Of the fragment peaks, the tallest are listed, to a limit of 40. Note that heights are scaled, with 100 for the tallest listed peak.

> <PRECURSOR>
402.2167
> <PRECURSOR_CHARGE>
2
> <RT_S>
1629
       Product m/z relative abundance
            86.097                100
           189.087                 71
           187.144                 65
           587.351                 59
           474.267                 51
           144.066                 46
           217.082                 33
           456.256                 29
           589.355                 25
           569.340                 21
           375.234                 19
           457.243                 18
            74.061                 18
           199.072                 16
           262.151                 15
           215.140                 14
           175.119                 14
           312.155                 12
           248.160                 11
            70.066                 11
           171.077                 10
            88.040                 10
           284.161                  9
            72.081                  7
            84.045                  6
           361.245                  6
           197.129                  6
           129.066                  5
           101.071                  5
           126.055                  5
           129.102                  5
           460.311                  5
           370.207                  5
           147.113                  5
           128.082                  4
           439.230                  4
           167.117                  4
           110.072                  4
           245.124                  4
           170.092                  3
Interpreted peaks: 147.11 -> y1 +K, 474.27 -> y4 +QAQ, 587.35 -> y5 +L, 217.08 -> b2 +SE, 129.10 -> y1-H2O, 456.26 -> y4-H2O, 457.24 -> y4-NH3, 199.07 -> b2-H2O, 312.16 -> b3-H2O, 189.09 -> a2, 84.05 -> imm(E-H2O), 86.10 -> imm(L/I), 101.07 -> imm(Q)
ID: SELQAQK
Confidence in the match: weak, 45%
Other contenders: SEILDAR, very weak, 15%
Precursor neutral mass: 802.419 Da

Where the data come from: The material is from Homo sapiens. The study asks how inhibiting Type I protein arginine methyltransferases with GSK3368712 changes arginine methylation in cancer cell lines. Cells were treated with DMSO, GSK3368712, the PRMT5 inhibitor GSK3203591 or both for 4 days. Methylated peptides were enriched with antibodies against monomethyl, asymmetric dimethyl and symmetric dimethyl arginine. Digestion of the proteins employed trypsin. The technique used to fragment the peptides was HCD.